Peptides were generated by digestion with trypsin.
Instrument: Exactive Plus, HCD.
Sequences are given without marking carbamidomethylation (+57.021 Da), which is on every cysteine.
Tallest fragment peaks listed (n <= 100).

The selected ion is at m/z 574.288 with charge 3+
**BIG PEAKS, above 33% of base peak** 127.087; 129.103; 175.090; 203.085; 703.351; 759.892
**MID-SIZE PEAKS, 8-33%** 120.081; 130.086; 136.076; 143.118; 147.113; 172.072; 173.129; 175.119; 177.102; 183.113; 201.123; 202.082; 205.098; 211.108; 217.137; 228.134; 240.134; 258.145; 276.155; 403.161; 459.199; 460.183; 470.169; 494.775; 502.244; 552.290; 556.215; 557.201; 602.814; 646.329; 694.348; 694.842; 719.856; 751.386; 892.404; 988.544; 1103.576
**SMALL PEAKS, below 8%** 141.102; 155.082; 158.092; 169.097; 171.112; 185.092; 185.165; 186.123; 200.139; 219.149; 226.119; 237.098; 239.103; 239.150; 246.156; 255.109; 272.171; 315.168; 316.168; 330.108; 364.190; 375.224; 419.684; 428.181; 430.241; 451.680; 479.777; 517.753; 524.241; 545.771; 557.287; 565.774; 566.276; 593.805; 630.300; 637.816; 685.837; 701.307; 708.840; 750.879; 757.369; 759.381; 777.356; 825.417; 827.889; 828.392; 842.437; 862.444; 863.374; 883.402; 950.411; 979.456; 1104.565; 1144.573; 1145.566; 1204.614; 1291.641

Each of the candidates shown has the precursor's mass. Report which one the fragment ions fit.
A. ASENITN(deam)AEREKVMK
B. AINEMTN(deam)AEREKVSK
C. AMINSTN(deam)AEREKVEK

C. Matched ions (b and y): 2 for A, 2 for B and 16 for C.

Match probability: 99%
Matched peaks: y1 +K at 147.113, y2 +E at 276.155, y3 +V at 375.224, y8 at 988.544, y8^2 at 494.775, y9 +N(deam) at 1103.576, y9^2 at 552.290, y10 +T at 1204.614, y10^2 at 602.814, y11 +S at 1291.641, y11^2 at 646.329, y12^2 +N at 703.351, y13^2 +I at 759.892, y14^2 +M at 825.417, b2 +AM at 203.085, b3 +I at 316.168, y1-H2O at 129.103, y1-NH3 at 130.086, y2-H2O at 258.145, y10-H2O^2 at 593.805, y11-NH3^2 at 637.816, y12-H2O^2 at 694.348, y12-NH3^2 at 694.842, y13-H2O^2 at 750.879, y13-NH3^2 at 751.386, a2 at 175.090, IN-CO internal at 200.139, NS internal at 202.082, IN internal at 228.134, INS internal at 315.168